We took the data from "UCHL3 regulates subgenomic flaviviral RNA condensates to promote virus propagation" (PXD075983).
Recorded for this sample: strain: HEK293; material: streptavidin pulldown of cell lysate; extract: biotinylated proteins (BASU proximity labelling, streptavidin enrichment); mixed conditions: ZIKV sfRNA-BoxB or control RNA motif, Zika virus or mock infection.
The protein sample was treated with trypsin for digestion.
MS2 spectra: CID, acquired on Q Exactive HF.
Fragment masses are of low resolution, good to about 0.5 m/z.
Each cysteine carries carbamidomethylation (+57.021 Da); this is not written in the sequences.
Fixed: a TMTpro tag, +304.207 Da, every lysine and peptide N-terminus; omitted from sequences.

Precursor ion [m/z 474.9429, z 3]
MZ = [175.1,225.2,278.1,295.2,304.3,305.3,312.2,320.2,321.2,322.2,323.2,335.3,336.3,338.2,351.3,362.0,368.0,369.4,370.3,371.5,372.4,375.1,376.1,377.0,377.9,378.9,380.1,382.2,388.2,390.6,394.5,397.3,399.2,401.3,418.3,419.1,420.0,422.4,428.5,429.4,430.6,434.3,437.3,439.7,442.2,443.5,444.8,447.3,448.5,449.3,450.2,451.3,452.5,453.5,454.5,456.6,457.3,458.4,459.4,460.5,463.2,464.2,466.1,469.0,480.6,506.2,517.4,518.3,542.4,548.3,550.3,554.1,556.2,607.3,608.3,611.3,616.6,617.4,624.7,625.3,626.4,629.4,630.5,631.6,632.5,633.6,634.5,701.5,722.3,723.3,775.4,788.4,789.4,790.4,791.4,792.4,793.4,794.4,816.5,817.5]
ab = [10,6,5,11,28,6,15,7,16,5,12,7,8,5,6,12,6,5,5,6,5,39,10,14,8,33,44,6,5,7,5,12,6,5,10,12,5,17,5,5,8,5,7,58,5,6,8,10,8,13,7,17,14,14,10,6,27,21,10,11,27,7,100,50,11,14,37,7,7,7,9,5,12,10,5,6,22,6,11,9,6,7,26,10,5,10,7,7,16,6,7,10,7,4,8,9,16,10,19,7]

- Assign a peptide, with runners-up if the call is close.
  LVIADTGHHR (prob. 0.99)

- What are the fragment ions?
  175.1 y1
304.3 y5 2+
312.2 y2
362.0 y6 2+
397.3 y7 2+
418.3 b1
449.3 y3
469.0 parent-H2O 3+
506.2 y4
517.4 b2
518.3 b2 13C
607.3 y5
608.3 y5 13C
625.3 b9 2+
630.5 b3
631.6 b3 13C
701.5 b4
722.3 y6
723.3 y6 13C
793.4 y7
794.4 y7 13C
816.5 b5
817.5 b5 13C

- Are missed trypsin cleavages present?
  None were missed.

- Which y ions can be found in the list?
  y1, y2, y3, y4, y5, y6 and y7.

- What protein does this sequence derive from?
  NHL repeat-containing protein 2 (NHLRC2, Q8NBF2), residues 238 to 247.